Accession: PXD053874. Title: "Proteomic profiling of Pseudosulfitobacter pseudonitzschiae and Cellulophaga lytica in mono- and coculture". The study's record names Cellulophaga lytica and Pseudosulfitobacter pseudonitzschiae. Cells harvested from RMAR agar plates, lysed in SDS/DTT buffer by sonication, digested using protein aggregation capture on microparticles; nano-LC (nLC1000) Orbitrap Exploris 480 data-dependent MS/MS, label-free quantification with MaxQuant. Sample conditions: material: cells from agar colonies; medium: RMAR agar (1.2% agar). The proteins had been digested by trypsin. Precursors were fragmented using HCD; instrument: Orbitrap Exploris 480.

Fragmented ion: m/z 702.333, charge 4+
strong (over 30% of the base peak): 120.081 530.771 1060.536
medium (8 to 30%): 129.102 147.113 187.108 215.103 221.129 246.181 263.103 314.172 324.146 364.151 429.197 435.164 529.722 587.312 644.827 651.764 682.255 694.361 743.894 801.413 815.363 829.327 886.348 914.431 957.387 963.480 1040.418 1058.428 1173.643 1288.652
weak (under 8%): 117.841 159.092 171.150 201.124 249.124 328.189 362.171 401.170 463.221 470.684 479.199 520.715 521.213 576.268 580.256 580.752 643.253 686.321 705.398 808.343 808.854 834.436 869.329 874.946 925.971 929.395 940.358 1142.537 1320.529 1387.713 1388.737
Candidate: WHDENFGATFDVVDIPEEMKAEVK (firm)
Matched intensity: 89% | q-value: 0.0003 | Protein: Elongation factor G (fusA, F0REZ0) | Residues: 197-220 | Taxon: Cellulophaga lytica | Neutral mass: 2805.303 Da
Fragment ions: [(1060.536, "y9"), (530.771, "y9++"), (120.081, "imm(F)"), (694.361, "y12++"), (957.387, "b8"), (429.197, "int(DVVD)"), (801.413, "y14++"), (215.103, "int(DV)"), (886.348, "b7"), (644.827, "y11++"), (1288.652, "y11"), (682.255, "b5"), (364.151, "int(TFD)"), (829.327, "b6"), (221.129, "int(TF-CO)"), (743.894, "y13++"), (324.146, "b2"), (587.312, "y10++"), (1058.428, "b9"), (651.764, "b11-H2O++"), (314.172, "int(DVV)"), (1040.418, "b9-H2O"), (246.181, "y2"), (187.108, "int(DV-CO)"), (147.113, "y1"), (963.480, "y8"), (529.722, "b9++"), (263.103, "int(FD)"), (435.164, "b7-NH3++"), (129.102, "y1-H2O"), (874.946, "y15++"), (1387.713, "y12"), (940.358, "b8-NH3"), (834.436, "y7"), (1320.529, "b11"), (521.213, "b9-NH3++"), (686.321, "int(PEEMKA)"), (249.124, "int(TF)"), (470.684, "b8-NH3++"), (705.398, "y6"), (520.715, "b9-H2O++"), (159.092, "imm(W)"), (808.343, "b14-H2O++"), (463.221, "int(TFDV)"), (362.171, "int(FDV)"), (479.199, "b8++"), (869.329, "b7-NH3"), (929.395, "a8"), (328.189, "int(VDI)")]